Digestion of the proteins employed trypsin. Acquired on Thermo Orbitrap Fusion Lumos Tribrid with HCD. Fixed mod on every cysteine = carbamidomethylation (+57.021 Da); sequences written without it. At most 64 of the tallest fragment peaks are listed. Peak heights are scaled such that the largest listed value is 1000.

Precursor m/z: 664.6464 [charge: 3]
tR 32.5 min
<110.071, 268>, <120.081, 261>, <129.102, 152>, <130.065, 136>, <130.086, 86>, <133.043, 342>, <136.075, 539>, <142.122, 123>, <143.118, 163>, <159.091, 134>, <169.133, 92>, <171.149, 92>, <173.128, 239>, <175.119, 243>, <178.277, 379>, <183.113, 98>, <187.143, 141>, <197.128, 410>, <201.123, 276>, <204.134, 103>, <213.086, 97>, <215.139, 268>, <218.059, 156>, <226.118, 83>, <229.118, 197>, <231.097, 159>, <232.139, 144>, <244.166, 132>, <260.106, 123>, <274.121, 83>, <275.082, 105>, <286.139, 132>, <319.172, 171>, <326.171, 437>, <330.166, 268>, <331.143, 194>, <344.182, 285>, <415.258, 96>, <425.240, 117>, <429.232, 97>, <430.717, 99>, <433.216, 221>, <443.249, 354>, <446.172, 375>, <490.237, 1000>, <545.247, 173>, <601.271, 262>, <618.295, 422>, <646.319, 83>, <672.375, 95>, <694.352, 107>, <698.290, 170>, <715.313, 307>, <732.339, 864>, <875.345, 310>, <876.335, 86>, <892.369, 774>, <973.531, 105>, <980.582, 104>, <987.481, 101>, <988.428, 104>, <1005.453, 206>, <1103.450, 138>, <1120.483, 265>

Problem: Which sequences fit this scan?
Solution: LTEVVCGLDLCNQGNSGR
ID confidence: very high, 99%

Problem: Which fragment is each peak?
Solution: C(cam) immonium (133.043), y_1 (175.119), a_2 (187.143), b_2-H2O (197.128), internal-EV-CO (201.123), internal-TE-H2O (213.086), b_2 (215.139), internal-CG (218.059), internal-EV (229.118), internal-TE (231.097), y_2 (232.139), internal-VC (260.106), internal-LC (274.121), internal-CN (275.082), internal-GLD (286.139), y_3 (319.172), b_3-H2O (326.171), internal-TEV (330.166), internal-CGL (331.143), b_3 (344.182), a_4 (415.258), b_4-H2O (425.240), internal-TEVV (429.232), y_4 (433.216), b_4 (443.249), internal-CGLD (446.172), y_5 (490.237), y_6-NH3 (601.271), y_6 (618.295), y_7-NH3 (715.313), y_7 (732.339), y_8-NH3 (875.345), y_8 (892.369), b_9 (987.481), y_9-NH3 (988.428), y_9 (1005.453), y_10-NH3 (1103.450), y_10 (1120.483)

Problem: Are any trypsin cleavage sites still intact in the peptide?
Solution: Zero missed sites.

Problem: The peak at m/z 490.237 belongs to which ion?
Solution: That's y_5 at m/z 490.237, in other words the last 5 residues (GNSGR), charge 1+.

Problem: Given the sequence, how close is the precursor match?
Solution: The m/z should be 664.6473 in theory, so the error is -1.3 ppm.

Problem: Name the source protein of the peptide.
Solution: Urokinase plasminogen activator surface receptor (PLAUR, Q03405), residues 88 to 105.